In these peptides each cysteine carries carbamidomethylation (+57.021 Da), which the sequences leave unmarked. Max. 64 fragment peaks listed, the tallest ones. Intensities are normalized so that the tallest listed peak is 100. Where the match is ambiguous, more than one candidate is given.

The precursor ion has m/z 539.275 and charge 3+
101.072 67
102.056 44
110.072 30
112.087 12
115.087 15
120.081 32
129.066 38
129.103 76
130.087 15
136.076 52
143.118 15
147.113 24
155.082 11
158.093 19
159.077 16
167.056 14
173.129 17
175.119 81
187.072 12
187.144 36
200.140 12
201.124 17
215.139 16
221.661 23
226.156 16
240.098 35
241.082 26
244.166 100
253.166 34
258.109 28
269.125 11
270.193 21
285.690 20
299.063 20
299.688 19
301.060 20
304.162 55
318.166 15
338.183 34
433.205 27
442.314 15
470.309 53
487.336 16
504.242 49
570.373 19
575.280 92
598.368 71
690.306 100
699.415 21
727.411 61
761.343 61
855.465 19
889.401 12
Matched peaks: 175.119 (y1 +R) | 304.162 (y2 +E) | 433.205 (y3 +E) | 504.242 (y4 +A) | 575.280 (y5 +A) | 690.306 (y6 +D) | 761.343 (y7 +A) | 889.401 (y8 +Q) | 270.193 (b2 +IR) | 470.309 (b4 +SL) | 598.368 (b5 +Q) | 299.688 (b5(2+)) | 727.411 (b6 +E) | 855.465 (b7 +Q) | 158.093 (y1-NH3) | 253.166 (b2-NH3) | 442.314 (a4) | 570.373 (a5) | 699.415 (a6) | 159.077 (internal-AD-CO) | 173.129 (internal-SL-CO) | 187.072 (internal-AD) | 201.124 (internal-SL) | 240.098 (internal-QE-H2O) | 258.109 (internal-QE) | 101.072 (Q immonium) | 102.056 (E immonium) | 112.087 (R-NH3 immonium)
Hits:
  IRSLQEQADAAEER | 99%
Explained intensity: 61%
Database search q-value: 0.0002
Residues the ladder does not order: I1-R2, S3-L4

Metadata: Organism of origin: Equus caballus. Recorded for this sample: material: synovial fluid; extract: ProteoMiner depleted. Peptides were produced with trypsin as the protease. For these measurements the instrument was Q Exactive.